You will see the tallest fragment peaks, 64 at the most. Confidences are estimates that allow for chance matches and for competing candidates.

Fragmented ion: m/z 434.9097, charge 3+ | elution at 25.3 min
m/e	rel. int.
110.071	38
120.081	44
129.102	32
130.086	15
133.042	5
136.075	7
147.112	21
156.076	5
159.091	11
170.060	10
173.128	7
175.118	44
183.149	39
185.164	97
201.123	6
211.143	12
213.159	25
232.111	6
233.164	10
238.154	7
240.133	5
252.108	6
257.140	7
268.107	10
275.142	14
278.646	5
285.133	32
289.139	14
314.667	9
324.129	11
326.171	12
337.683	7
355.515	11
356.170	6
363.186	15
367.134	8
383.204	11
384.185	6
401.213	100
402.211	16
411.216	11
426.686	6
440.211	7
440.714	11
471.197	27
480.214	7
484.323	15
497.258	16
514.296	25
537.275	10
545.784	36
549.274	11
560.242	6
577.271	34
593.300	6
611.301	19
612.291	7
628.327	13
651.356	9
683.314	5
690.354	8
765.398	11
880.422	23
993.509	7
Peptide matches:
  LVPLDNHIPER	99%
Modified residues: none | Protein's organism: Homo sapiens | Neutral mass: 1301.707 Da | Order taken from the database: L1-V2, P9-E10
Explained peaks:
175.12,y(1) +R
401.21,y(3) +PE
514.30,y(4) +I
651.36,y(5) +H
765.40,y(6) +N
383.20,y(6)^2+
880.42,y(7) +D
440.71,y(7)^2+
993.51,y(8) +L
497.26,y(8)^2+
545.78,y(9)^2+ +P
213.16,b(2) +LV
384.19,y(3)-NH3
537.28,y(9)-NH3^2+
185.16,a(2)
183.15,PL-CO internal
211.14,PL internal
252.11,NH internal
326.17,PLD internal
367.13,DNH internal
440.21,PLDN internal
577.27,PLDNH internal
690.35,PLDNHI internal
110.07,Imm-H

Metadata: The sample was obtained from Homo sapiens. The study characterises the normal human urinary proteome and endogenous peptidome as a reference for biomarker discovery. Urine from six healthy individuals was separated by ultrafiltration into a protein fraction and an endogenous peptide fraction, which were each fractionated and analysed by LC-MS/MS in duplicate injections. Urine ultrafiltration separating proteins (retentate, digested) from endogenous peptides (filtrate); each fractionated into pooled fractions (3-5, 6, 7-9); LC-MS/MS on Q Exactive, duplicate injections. Sample conditions: material: urine; clinical group: healthy; extract: protein fraction (ultrafiltration retentate, digested); fraction: fraction 6; method: LC-MS/MS, Q Exactive. The peptide ions were fragmented by HCD.